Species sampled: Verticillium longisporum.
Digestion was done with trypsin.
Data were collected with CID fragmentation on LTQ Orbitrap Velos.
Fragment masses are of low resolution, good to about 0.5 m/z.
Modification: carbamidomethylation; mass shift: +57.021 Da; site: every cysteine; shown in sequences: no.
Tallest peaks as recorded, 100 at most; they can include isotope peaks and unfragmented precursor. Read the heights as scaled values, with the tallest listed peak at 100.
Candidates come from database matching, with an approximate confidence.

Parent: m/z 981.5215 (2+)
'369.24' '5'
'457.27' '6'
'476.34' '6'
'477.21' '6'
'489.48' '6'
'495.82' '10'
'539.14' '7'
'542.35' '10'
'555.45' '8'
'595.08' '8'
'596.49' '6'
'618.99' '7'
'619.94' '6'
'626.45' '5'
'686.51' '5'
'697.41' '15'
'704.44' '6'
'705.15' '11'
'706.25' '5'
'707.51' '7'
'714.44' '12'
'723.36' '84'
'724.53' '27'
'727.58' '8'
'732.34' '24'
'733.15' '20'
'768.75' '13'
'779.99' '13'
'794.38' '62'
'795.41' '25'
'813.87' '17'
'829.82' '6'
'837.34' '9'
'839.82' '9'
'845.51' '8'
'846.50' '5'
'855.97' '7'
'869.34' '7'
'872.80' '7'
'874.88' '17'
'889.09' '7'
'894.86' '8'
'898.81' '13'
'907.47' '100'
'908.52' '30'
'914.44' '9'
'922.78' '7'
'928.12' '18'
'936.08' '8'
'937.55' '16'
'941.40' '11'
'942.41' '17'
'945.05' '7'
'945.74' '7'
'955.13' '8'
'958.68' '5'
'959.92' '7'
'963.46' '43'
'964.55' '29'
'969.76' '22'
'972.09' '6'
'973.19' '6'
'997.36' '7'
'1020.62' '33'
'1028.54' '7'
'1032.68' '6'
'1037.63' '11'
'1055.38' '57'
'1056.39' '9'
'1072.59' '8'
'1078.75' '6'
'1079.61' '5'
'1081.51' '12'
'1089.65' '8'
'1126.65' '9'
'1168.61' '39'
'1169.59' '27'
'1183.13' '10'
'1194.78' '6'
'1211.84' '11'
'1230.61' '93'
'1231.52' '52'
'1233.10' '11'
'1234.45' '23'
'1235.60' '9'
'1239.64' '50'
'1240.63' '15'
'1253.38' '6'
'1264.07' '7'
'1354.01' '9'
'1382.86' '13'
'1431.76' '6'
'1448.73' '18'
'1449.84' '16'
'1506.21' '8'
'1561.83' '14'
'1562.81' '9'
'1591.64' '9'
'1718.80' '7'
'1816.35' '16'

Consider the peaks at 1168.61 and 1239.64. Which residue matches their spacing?
The two peaks differ by 71.03; this matches alanine (A), residue mass 71.04.

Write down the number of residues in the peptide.
It has 18 residues.

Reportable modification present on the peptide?
Yes, the following: dioxidation on W6.

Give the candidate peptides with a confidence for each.
* ITGEIW(diox)PLILAGGNSNFK	fairly confident

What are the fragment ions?
477.21 [y4-18], 704.44 [a6], 714.44 [b6-18], 723.36 [y7], 724.53 [y7 13C], 732.34 [b6], 794.38 [y8], 795.41 [y8 13C], 907.47 [y9], 908.52 [y9 13C], 914.44 [a8], 942.41 [b8], 1020.62 [y10], 1037.63 [b9-18], 1055.38 [b9], 1056.39 [b9 13C], 1168.61 [b10], 1169.59 [b10 13C], 1230.61 [y12], 1231.52 [y12 13C], 1239.64 [b11], 1240.63 [b11 13C], 1431.76 [y13-17], 1448.73 [y13], 1449.84 [y13 13C], 1561.83 [y14], 1562.81 [y14 13C]

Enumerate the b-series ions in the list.
b6, b8, b9, b10 and b11.